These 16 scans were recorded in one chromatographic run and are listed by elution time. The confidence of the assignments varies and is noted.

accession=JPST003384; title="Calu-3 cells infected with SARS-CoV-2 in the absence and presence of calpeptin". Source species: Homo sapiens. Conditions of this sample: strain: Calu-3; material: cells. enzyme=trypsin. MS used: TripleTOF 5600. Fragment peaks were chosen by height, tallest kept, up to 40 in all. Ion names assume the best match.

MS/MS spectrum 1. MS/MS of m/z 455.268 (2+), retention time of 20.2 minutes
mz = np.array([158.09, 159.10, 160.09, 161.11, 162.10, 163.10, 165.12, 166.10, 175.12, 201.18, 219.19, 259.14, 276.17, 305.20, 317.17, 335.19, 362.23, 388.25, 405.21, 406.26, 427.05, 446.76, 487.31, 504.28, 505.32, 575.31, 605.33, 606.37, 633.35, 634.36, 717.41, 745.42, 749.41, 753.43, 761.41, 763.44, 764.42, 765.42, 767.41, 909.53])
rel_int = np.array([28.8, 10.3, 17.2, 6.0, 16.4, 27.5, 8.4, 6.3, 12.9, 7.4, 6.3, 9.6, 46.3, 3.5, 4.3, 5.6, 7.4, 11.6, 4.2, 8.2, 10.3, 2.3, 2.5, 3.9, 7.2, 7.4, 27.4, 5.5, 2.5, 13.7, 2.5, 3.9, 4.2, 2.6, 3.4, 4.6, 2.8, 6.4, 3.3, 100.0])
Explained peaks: none
Putative peptide: unknown

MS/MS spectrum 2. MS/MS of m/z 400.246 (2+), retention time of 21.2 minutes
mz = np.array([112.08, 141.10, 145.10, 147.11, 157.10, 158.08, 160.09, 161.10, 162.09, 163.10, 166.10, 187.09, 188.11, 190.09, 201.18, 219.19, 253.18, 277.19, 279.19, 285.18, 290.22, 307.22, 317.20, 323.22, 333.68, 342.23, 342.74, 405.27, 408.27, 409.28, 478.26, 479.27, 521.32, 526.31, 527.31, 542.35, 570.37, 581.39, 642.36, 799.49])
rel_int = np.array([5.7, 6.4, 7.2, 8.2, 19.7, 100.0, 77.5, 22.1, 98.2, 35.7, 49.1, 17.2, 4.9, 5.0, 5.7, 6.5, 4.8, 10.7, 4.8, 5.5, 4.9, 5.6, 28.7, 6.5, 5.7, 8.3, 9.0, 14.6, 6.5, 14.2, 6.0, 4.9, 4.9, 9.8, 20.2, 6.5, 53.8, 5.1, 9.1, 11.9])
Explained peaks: none
Putative peptide: not identified

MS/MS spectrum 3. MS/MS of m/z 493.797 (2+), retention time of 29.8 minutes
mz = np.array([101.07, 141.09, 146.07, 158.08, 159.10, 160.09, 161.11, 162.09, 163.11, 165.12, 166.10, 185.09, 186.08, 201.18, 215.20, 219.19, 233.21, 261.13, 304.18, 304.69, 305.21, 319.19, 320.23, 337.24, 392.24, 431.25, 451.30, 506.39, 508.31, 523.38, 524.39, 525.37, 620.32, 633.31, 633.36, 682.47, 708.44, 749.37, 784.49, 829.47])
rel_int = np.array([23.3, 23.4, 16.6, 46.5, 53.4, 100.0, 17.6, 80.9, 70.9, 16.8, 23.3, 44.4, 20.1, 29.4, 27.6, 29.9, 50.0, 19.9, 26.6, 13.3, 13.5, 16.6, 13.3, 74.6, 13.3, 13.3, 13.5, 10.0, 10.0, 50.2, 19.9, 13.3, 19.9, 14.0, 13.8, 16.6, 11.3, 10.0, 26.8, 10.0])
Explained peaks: none
Putative peptide: no reliable match

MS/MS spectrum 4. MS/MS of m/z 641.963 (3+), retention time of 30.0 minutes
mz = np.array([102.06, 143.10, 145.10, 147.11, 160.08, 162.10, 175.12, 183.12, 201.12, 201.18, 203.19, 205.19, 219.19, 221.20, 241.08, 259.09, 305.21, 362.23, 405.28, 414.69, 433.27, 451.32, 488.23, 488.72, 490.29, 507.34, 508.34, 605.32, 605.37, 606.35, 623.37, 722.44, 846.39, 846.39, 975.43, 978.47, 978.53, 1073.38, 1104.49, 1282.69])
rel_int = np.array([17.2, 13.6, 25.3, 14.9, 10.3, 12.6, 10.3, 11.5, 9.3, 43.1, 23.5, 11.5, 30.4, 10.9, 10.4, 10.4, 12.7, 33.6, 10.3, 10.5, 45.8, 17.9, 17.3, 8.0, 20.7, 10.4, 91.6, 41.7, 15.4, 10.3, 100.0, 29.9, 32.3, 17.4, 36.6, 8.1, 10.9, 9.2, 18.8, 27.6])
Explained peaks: none
Putative peptide: no confident match

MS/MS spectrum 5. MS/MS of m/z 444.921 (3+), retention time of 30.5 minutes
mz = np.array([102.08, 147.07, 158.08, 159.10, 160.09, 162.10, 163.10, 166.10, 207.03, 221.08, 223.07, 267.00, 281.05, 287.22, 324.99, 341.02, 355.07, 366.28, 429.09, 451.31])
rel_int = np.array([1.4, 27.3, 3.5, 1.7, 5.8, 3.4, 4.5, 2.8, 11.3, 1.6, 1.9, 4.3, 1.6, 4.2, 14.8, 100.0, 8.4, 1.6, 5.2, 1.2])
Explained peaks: none
Putative peptide: none found

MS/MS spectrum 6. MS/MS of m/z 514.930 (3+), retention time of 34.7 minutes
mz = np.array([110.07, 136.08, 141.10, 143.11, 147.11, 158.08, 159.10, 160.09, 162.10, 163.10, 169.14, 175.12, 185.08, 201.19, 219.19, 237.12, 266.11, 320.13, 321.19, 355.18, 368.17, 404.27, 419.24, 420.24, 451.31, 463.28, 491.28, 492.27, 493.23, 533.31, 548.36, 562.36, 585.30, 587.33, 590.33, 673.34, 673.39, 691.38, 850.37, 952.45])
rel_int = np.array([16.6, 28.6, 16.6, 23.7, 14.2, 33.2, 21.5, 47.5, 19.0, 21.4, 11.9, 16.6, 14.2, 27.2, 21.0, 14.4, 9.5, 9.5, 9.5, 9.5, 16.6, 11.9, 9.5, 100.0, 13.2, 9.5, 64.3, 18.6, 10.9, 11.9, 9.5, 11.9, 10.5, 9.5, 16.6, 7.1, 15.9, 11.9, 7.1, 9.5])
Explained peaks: none
Putative peptide: unidentified

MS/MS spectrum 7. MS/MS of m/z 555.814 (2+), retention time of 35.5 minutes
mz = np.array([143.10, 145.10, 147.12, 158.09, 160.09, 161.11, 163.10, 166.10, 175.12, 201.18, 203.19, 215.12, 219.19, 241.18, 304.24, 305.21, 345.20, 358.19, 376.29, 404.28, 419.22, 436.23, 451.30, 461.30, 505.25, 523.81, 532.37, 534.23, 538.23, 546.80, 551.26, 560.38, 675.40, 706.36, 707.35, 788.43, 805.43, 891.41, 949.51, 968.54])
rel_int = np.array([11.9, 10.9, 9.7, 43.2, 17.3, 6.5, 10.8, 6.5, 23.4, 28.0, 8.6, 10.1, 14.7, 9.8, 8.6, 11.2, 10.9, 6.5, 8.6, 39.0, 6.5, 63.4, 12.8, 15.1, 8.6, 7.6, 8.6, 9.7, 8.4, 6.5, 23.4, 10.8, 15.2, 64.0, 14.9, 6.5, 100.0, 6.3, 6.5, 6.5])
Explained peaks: none
Putative peptide: unknown

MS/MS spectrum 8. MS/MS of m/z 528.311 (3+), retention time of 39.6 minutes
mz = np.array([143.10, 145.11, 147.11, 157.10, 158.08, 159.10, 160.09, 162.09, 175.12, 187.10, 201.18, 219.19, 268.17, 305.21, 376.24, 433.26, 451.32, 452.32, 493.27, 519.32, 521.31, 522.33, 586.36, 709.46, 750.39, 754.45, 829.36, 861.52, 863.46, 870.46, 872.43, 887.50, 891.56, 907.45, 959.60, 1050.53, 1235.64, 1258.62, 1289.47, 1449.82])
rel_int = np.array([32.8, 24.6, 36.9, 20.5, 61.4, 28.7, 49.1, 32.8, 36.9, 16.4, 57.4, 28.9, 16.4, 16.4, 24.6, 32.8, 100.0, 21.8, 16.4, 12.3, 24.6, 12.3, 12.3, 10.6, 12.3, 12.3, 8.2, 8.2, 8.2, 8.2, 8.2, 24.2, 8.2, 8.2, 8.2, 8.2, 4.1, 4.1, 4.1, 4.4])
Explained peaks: none
Putative peptide: no reliable match

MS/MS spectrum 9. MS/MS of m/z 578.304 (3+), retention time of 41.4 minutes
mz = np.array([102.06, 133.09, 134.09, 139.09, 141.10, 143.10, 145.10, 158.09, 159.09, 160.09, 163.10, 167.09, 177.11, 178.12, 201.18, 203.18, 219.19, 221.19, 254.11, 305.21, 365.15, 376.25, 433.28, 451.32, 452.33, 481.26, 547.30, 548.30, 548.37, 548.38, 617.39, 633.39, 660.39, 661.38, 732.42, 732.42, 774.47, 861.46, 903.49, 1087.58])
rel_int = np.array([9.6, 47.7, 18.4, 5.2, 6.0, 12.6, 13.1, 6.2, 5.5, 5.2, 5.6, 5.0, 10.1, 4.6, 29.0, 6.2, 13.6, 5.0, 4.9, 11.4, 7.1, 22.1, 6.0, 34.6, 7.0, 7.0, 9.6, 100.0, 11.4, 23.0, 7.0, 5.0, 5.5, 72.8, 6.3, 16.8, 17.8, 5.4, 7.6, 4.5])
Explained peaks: none
Putative peptide: no peptide assigned

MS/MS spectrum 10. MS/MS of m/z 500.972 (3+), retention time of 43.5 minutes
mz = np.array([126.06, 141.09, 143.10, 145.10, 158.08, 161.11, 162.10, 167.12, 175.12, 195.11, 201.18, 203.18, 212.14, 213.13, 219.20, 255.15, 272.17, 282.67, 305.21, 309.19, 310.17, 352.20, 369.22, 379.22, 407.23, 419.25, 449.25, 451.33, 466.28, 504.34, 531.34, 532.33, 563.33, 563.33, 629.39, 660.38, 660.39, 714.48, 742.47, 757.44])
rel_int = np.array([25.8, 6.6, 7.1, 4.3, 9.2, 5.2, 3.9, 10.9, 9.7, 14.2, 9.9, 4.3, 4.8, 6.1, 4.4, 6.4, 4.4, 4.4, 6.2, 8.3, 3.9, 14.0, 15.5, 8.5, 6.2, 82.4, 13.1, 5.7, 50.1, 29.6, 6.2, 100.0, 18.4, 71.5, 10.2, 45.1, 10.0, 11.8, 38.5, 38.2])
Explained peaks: none
Putative peptide: no confident match

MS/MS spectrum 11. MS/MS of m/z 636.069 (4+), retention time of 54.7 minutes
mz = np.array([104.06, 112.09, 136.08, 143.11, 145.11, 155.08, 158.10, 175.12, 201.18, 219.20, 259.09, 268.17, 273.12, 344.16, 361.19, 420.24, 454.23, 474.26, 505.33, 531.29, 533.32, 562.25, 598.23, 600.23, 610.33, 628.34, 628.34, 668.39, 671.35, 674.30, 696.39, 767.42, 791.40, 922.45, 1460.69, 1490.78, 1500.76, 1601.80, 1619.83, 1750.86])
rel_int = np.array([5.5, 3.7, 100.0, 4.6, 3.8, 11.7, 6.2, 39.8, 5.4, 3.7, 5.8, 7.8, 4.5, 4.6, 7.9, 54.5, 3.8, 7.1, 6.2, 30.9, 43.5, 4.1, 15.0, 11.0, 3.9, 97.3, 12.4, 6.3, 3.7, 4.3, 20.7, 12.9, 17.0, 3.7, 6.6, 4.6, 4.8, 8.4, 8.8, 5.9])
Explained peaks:
* 175.12 = y1 +R
* 361.19 = y3 +AD
* 420.24 = b1 +[+304.2054]-D
* 273.12 = y2-17
* 344.16 = y3-17
Putative peptide: [+304.2054]-DPGANNHLESQGVRGTAGDADR - 40%; else none of these - 60%

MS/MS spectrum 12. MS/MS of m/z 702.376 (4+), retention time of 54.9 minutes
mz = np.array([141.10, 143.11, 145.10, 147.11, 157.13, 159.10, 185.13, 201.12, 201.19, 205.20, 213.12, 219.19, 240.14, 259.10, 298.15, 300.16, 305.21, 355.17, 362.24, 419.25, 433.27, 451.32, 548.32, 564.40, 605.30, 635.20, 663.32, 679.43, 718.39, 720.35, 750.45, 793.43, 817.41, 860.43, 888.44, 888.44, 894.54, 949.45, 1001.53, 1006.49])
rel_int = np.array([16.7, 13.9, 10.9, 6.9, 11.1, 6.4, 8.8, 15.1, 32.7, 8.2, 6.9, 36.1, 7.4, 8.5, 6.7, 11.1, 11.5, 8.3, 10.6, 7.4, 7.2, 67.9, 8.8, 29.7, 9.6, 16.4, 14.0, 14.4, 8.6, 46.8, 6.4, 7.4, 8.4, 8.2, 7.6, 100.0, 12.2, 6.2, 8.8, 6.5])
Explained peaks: none
Putative peptide: unknown

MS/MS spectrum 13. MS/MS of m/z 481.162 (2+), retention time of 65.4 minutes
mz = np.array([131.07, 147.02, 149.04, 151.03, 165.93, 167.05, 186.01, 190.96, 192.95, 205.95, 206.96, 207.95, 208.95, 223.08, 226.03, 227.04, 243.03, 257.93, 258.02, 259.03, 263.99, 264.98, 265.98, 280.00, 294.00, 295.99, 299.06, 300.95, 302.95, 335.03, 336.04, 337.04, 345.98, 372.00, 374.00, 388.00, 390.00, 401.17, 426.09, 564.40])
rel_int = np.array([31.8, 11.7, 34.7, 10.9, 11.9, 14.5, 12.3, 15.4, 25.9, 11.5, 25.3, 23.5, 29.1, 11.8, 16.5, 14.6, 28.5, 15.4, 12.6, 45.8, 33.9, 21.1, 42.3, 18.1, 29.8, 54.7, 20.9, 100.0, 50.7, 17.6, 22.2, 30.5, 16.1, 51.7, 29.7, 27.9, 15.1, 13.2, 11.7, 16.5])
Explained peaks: none
Putative peptide: no confident match

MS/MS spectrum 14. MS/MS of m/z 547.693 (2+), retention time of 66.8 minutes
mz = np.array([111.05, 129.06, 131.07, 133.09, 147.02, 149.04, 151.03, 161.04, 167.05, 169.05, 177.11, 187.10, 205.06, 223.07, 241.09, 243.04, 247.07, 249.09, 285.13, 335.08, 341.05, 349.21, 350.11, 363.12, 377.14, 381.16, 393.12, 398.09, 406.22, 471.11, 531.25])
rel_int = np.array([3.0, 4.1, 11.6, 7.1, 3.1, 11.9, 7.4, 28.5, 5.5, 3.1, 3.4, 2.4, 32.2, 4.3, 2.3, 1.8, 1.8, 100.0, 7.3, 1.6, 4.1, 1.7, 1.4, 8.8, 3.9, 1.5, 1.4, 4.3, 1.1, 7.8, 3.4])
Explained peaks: none
Putative peptide: unidentified

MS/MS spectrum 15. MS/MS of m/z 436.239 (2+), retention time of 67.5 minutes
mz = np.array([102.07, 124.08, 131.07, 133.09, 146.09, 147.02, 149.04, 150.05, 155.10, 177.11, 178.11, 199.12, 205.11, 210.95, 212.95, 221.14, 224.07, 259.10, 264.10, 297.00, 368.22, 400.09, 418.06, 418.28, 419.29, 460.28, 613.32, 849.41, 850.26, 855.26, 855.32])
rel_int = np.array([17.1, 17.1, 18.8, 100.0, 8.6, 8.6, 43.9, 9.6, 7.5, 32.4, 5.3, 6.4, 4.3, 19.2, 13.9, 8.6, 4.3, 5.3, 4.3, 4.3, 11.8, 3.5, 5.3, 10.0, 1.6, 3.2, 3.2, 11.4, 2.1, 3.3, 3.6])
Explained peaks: none
Putative peptide: unassigned

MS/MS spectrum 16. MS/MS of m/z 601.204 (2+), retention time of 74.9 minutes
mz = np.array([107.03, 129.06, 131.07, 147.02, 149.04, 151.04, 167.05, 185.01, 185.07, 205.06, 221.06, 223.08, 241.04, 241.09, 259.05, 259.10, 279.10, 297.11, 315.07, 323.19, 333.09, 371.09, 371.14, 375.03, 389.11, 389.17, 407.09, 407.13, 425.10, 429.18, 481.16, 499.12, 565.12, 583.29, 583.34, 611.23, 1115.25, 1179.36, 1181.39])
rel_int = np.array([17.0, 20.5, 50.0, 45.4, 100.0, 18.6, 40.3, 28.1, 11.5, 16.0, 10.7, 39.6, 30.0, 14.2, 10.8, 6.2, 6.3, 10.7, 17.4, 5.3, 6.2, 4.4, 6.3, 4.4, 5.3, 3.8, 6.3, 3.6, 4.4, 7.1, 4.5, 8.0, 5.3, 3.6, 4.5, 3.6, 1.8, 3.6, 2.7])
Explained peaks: none
Putative peptide: no peptide assigned